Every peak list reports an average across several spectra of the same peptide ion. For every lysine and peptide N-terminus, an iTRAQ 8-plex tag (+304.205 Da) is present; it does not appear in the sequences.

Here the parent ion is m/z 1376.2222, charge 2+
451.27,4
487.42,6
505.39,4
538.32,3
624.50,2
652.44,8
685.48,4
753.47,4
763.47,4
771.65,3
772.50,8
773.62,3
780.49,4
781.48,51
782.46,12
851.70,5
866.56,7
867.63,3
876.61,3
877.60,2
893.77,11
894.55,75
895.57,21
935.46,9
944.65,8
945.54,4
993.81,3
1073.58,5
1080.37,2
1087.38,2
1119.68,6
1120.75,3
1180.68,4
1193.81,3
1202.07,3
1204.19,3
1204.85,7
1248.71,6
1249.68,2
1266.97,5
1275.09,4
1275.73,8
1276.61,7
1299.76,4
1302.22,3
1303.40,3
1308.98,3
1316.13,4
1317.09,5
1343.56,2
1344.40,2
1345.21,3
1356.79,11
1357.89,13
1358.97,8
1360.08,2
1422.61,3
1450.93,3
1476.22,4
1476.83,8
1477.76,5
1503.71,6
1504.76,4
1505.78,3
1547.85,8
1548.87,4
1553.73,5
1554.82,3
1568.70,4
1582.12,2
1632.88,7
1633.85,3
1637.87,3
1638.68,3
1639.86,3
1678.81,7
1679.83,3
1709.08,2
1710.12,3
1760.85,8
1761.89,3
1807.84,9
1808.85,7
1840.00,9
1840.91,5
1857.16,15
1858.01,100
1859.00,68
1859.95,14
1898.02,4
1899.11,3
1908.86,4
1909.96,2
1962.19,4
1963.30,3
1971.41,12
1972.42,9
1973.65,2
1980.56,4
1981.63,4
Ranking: {"SIFEIPGAEEVAMETASFSK": "secure, 99%"}
Modifications: only the fixed ones | Explained intensity: 67% | Bonds covered: 16 of 19
Fragment assignments: y1 at 451.27, b2-18 at 487.42, b2 at 505.39, y2 at 538.32, a3 at 624.50, b3 at 652.44, y3 at 685.48, a4 at 753.47, b4-18 at 763.47, y4 at 772.50, y4+i at 773.62, b4 at 781.48, b4+i at 782.46, a5 at 866.56, b5-18 at 876.61, b5 at 894.55, b5+i at 895.57, y6 at 944.65, y6+i at 945.54, y7 at 1073.58, b8 at 1119.68, b8+i at 1120.75, y19^2 at 1180.68, b9 at 1248.71, b9+i at 1249.68, y9 at 1275.73, y9+i at 1276.61, y10-18 at 1356.79, b11 at 1476.83, b11+i at 1477.76, b12 at 1547.85, b12+i at 1548.87, y12 at 1632.88, y12+i at 1633.85, b13 at 1678.81, b13+i at 1679.83, y14 at 1760.85, y14+i at 1761.89, b14 at 1807.84, b14+i at 1808.85, y15-18 at 1840.00, y15 at 1858.01, y15+i at 1859.00

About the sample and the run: The sample under study is from Arabidopsis thaliana. Note that fragmentation was by CID. Fragment tolerance: 0.5 m/z.